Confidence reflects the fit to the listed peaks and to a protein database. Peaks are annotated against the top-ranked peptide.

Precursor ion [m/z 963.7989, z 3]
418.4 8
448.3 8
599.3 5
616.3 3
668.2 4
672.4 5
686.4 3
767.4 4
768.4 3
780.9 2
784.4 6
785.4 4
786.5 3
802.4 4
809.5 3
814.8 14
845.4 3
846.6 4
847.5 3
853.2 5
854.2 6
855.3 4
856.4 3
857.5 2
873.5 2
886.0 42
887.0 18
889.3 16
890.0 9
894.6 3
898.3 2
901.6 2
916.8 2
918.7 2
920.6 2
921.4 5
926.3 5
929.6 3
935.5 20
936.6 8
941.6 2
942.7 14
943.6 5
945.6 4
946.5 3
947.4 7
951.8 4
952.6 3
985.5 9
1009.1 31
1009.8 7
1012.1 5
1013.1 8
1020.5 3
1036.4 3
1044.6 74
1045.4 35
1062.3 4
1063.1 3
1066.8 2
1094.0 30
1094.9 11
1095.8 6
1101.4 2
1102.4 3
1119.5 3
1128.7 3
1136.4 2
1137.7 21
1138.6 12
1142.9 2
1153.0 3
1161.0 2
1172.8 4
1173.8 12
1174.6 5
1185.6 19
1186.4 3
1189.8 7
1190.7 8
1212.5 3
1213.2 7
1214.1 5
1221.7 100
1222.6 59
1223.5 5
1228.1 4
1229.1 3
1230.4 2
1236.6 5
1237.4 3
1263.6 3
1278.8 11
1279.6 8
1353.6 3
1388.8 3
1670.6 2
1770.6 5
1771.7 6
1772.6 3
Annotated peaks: 448.3 b4, 599.3 b6-NH3, 616.3 b6, 780.9 y14^2, 784.4 b8-H2O, 802.4 b8, 814.8 y23^3, 873.5 b9, 886.0 y16^2, 890.0 b17-H2O^2, 921.4 y8, 935.5 y17^2, 985.5 b19^2, 1009.1 y18^2, 1020.5 b10, 1036.4 y9, 1044.6 y19^2, 1094.0 y20^2, 1119.5 b11, 1137.7 y21^2, 1221.7 y23^2, 1230.4 y11, 1236.6 b23^2, 1278.8 y24^2
First choice: IGYNPASVAFVPISGWHGDNM[+15.9949]LEPSSK
Reliability: 99%
Runners-up: -
Modifications: oxidation on M21
Calculated monoisotopic mass: 2888.3803 Da
Backbone bonds with an ion: 13 of 26
From protein: Elongation factor 1-alpha (BEMITA_LOCUS5462, A0A9P0F055)
Species: Bemisia tabaci
Residues whose order the peaks leave open: I1-Y3, P5-A6, P12-I13, S14-W16, H17-G18, N20-E23, P24-K27

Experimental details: The sample was obtained from Bemisia tabaci. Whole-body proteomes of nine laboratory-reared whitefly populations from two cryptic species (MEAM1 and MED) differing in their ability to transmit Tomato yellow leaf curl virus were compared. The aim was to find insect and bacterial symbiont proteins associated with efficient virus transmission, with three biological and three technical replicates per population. The proteins were cleaved with trypsin. Instrument of acquisition: LTQ Orbitrap Velos. Fragments were measured at unit resolution, so match them within 0.5 m/z.